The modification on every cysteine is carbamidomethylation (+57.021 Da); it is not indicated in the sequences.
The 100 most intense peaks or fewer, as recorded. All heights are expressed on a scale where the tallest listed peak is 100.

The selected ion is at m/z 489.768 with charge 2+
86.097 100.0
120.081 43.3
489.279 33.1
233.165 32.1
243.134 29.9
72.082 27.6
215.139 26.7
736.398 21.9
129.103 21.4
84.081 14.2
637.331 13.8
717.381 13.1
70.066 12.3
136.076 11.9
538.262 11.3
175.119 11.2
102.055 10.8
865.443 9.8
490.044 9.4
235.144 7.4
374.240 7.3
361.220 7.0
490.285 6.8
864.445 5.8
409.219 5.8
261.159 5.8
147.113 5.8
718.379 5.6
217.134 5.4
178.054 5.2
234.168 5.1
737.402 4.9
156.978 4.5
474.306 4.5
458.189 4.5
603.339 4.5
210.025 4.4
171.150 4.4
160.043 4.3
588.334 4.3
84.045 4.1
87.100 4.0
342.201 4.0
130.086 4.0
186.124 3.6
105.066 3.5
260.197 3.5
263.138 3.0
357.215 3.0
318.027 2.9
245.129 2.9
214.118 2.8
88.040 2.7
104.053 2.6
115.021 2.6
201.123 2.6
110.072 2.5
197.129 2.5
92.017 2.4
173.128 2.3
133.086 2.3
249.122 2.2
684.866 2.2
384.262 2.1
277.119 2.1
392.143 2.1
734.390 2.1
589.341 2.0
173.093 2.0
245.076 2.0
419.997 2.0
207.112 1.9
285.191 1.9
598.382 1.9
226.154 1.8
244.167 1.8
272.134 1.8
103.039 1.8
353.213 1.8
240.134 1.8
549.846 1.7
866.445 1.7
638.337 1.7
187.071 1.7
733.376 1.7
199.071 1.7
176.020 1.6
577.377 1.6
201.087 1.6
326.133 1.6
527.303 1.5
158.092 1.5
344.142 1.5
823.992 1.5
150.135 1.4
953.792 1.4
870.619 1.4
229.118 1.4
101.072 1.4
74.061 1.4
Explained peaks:
- y1 +R, 175.119
- y3 +SF, 409.219
- y4 +E, 538.262
- y5 +V, 637.331
- y6 +V, 736.398
- y7 +E, 865.443
- b2 +LE, 243.134
- b3 +V, 342.201
- y1-NH3, 158.092
- a2, 215.139
- internal EV-CO, 201.123
- internal EV, 229.118
- Imm-V, 72.082
- Imm-E-H2O, 84.045
- Imm-L/I, 86.097
- Imm-E, 102.055
- Imm-F, 120.081
- Imm-L/I isotope, 87.100
- y5 isotope, 638.337
- y6 isotope, 737.402
- y7 isotope, 866.445
Possible identities:
1. LEVVESFR (0.99)
Chemical formula: C44H71N11O14 | Calculated mass: 977.5182 Da | Intensity explained: 48% | Bonds covered: 6 of 7 | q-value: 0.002 | Observed mass: 977.521 Da | Order not fixed by the main ion series: S6-F7

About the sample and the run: Sample source (organism): Staphylococcus aureus. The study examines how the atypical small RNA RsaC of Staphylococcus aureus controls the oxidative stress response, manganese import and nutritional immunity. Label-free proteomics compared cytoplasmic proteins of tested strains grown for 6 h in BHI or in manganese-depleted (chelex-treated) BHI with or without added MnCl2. Sample conditions: material: cytoplasmic proteins; method: label-free nanoLC-MS/MS. Cleaved with trypsin.